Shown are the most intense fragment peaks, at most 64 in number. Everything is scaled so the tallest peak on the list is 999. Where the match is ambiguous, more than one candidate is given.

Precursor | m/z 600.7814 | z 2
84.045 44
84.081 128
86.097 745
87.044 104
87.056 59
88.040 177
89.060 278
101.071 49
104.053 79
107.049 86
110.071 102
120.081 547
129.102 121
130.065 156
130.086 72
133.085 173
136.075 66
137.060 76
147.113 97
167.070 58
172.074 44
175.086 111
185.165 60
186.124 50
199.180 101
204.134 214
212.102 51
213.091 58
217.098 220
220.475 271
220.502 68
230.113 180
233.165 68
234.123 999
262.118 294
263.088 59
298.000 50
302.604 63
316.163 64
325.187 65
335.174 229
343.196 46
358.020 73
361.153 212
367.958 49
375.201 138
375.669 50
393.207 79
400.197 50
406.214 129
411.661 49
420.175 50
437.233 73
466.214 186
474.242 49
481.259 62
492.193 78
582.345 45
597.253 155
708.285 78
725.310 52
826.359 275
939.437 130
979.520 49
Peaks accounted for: Imm-Q-NH3 84.05; Imm-K-NH3 84.08; Imm-L/I 86.10; a1 87.06; Imm-Q 101.07; Imm-M 104.05; Imm-F 120.08; y1-H2O 129.10; y1-NH3 130.09; y1 147.11; y2-H2O 186.12; y2 204.13; internal TQ-H2O 212.10; internal TQ 230.11; a2 234.12; b2 262.12; internal MM 263.09; internal ITQ-H2O 325.19; y3 335.17; internal ITQ 343.20; internal TQM 361.15; b3 375.20; y4 466.21; internal TQMM 492.19; y5 597.25; y6-NH3 708.29; y6 725.31; y7 826.36; y8 939.44
Peptide matches: {"NFITQMMMGK": "secure, 99%"}
PTMs: none
Molecular formula: C51H85N13O14S3
Explained intensity: 62%
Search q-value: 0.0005
From protein: protein disulfide-isomerase (PF3D7_1134100, Q8II23)
Protein positions: 385-394
Taxon: Plasmodium falciparum
Stretches of unproven order: N1-F2

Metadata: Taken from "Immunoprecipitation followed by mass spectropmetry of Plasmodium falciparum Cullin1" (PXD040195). In terms of species, the sample is from Plasmodium falciparum 3D7. Conditions of this sample: material: parasite lysate (asexual erythrocytic stages); genotype: PfCullin-1 GFP knock-in; treatment: GFP-Trap immunoprecipitation; time: asynchronous culture; medium: RPMI 1640-albumax with human erythrocytes; extract: GFP-Trap eluate, in-gel tryptic digest. Proteins were digested with trypsin. Note that the data were acquired on Q Exactive HF with HCD fragmentation.